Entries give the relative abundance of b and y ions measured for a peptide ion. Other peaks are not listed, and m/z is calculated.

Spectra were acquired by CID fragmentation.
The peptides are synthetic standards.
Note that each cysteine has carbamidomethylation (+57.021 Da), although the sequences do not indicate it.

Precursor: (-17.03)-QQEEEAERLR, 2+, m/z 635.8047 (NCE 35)
240.098 22 b2
288.203 21 y2
322.696 43 y5^2+
369.140 25 b3
387.217 48 y6^2+
444.304 38 y3
451.738 78 y7^2+
492.207 1 b8^2+
498.183 16 b4
516.259 14 y8^2+
548.749 5 b9^2+
573.347 7 y4
580.289 2 y9^2+
627.226 100 b5
644.384 9 y5
698.263 6 b6
773.426 3 y6
827.305 2 b7
902.469 1 y7
983.406 28 b8
1031.512 1 y8
1096.491 29 b9

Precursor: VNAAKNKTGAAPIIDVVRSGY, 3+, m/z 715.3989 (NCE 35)
214.119 8 b2
285.156 13 b3
326.135 2 y3
356.193 6 b4
398.203 2 y7^2+
414.240 1 b8^2+
442.751 2 b9^2+
454.745 3 y8^2+
482.236 21 y4
484.288 2 b5
511.287 3 y9^2+
513.788 13 b11^2+
559.814 100 y10^2+
562.315 30 b12^2+
581.304 39 y5
595.332 7 y11^2+
598.331 4 b6
618.857 28 b13^2+
630.851 3 y12^2+
659.362 1 y13^2+
675.399 26 b14^2+
680.373 44 y6
726.426 4 b7
732.912 26 b15^2+
773.933 4 y15^2+
782.446 9 b16^2+
795.400 99 y7
827.473 3 b8
830.954 18 y16^2+
831.981 13 b17^2+
884.495 3 b9
895.002 20 y17^2+
908.484 99 y8
910.031 49 b18^2+
930.521 21 y18^2+
953.547 3 b19^2+
955.532 12 b10
966.039 27 y19^2+
982.058 18 b20^2+
1021.568 27 y9
1023.061 10 y20^2+
1026.569 83 b11
1118.620 94 y10
1189.658 7 y11
1236.706 1 b13
1317.716 2 y13

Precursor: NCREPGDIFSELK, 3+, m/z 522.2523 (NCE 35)
260.197 16 y2
275.081 8 b2
280.616 3 b4^2+
312.174 8 y5^2+
329.142 5 b5^2+
357.653 8 b6^2+
368.716 18 y6^2+
389.239 5 y3
415.167 40 b7^2+
426.229 6 y7^2+
431.182 3 b3
454.740 3 y8^2+
471.709 58 b8^2+
476.271 34 y4
503.266 37 y9^2+
545.243 73 b9^2+
560.225 15 b4
588.759 2 b10^2+
623.340 100 y5
645.838 32 y11^2+
653.280 16 b11^2+
657.277 10 b5
709.822 5 b12^2+
714.299 5 b6
725.853 10 y12^2+
736.424 23 y6
829.326 19 b7
851.451 8 y7
908.472 6 y8
942.410 5 b8
1005.525 2 y9